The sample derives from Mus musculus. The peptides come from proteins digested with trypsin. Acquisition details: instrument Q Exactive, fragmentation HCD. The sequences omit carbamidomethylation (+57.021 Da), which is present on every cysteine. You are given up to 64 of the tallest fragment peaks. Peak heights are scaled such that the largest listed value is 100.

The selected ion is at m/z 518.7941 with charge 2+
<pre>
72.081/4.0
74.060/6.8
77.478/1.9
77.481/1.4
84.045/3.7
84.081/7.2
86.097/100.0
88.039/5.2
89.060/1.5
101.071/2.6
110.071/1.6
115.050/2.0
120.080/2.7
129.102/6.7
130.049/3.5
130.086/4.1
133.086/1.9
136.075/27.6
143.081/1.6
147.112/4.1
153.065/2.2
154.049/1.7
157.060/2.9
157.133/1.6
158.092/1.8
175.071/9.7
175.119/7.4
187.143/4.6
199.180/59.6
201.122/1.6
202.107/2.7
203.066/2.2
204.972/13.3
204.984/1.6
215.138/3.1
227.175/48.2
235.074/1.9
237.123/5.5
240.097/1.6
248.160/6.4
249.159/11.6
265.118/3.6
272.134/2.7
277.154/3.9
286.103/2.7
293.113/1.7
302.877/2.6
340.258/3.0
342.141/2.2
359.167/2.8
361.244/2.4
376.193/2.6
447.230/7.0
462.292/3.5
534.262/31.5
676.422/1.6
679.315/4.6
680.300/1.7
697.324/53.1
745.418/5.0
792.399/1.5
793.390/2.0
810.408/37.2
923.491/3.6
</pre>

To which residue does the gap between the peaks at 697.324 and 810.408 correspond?
The difference is 113.084, which corresponds to leucine or isoleucine (L/I), residue mass 113.084.

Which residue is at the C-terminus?
Arginine [R].

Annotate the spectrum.
175.119: y1; 376.193: y3; 447.230: y4; 534.262: y5; 697.324: y6; 810.408: y7; 923.491: y8; 227.175: b2; 340.258: b3; 158.092: y1-NH3; 272.134: y2-NH3; 359.167: y3-NH3; 679.315: y6-H2O; 680.300: y6-NH3; 792.399: y7-H2O; 199.180: a2; 249.159: int. IY-CO; 277.154: int. IY; 86.097: L/I immonium; 136.075: Y immonium

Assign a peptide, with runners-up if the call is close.
LLIYSASNR (0.99)

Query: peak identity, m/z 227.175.
mz=227.175; ion=b2; description=the first 2 residues (LL), charge 1+